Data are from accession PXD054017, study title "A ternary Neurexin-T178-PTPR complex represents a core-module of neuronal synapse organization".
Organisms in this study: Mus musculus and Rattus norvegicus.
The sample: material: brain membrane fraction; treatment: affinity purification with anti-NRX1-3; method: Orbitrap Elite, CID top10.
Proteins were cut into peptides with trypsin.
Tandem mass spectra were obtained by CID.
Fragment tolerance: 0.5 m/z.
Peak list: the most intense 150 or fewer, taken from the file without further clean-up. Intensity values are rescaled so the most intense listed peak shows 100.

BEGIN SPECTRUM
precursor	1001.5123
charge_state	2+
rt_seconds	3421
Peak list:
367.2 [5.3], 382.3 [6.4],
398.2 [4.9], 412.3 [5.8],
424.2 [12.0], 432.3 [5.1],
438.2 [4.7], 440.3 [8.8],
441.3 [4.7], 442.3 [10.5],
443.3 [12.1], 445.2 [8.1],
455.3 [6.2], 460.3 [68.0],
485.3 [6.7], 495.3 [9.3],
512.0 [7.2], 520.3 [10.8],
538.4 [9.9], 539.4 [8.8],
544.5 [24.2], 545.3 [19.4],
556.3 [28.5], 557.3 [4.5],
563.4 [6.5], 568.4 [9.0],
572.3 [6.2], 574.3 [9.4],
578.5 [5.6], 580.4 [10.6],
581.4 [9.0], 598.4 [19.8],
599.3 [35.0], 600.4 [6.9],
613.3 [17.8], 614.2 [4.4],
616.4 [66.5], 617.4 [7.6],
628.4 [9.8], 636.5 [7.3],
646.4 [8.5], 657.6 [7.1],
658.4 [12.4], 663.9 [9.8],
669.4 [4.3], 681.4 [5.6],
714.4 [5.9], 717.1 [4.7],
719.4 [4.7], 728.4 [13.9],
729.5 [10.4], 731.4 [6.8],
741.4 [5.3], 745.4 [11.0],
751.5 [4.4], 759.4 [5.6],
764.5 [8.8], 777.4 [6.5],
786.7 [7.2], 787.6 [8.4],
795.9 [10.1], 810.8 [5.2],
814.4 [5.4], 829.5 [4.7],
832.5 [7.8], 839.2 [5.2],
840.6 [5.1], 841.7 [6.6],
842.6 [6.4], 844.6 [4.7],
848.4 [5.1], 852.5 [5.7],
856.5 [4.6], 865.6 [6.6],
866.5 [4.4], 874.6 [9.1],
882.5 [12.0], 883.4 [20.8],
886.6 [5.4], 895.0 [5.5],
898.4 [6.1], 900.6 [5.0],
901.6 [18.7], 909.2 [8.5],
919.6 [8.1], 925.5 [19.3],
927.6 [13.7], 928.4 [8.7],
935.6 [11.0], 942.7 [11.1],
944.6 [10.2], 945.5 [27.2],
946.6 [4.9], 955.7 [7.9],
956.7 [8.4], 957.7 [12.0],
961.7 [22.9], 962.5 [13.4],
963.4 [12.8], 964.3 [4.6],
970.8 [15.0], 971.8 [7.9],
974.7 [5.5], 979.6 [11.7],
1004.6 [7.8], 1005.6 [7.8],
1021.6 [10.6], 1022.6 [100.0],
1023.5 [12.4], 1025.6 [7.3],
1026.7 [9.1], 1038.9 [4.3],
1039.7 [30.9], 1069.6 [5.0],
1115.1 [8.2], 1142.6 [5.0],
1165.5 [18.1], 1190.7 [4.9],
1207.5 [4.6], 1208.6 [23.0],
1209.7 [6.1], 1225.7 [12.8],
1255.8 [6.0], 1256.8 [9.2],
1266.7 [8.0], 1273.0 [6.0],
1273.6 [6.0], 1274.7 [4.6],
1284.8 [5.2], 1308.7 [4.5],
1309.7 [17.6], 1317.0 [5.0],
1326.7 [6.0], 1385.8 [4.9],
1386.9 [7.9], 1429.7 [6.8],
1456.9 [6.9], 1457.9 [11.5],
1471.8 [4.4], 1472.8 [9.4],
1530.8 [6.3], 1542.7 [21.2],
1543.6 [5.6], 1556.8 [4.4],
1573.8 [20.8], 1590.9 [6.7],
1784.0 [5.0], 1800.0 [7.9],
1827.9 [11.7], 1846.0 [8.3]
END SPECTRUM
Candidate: GGALITYTWPPNDRPSTR - near certain
PTMs: none; Formula: C89H136N26O27; Monoisotopic mass: 2001.0068 Da; Mass error: +1.6 ppm; Bond coverage: 13 of 17; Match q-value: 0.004; Residues the ladder does not order: P11-N12, P15-T17
Assigned peaks:
* 1022.6 = y9-NH3
* 460.3 = y4
* 616.4 = y5
* 599.3 = y5-NH3
* 1039.7 = y9
* 945.5 = b9-H2O
* 1208.6 = y10-NH3
* 1542.7 = b14
* 1573.8 = y13-NH3
* 598.4 = y5-H2O
* 925.5 = y8-NH3
* 613.3 = y10^2+
* 1309.7 = y11-NH3
* 1225.7 = y10
* 1023.5 = y9-NH3 isotope
* 658.4 = b7-H2O
* 443.3 = y4-NH3
* 1827.9 = b17
* 942.7 = y8
* 745.4 = y12^2+
* 935.6 = a9 or y16-H2O^2+
* 520.3 = y9^2+
* 1021.6 = y9-H2O
* 442.3 = y4-H2O
* 944.6 = y16^2+
* 795.9 = y13^2+
* 663.9 = y11^2+
* 1472.8 = y12-NH3
* 495.3 = b6-H2O
* 909.2 = y15^2+
* 1386.9 = b13
* 617.4 = y5 isotope
* 600.4 = y5-NH3 isotope
* 731.4 = y6
* 1590.9 = y13
* 485.3 = a6
* 777.4 = b8
* 1209.7 = y10-NH3 isotope
* 1326.7 = y11
* 714.4 = y6-NH3
* 412.3 = b5
* 852.5 = y14^2+
* 1543.6 = b14 isotope
* 759.4 = b8-H2O
* 946.6 = b9-H2O isotope
* 1308.7 = y11-H2O
* 1471.8 = y12-H2O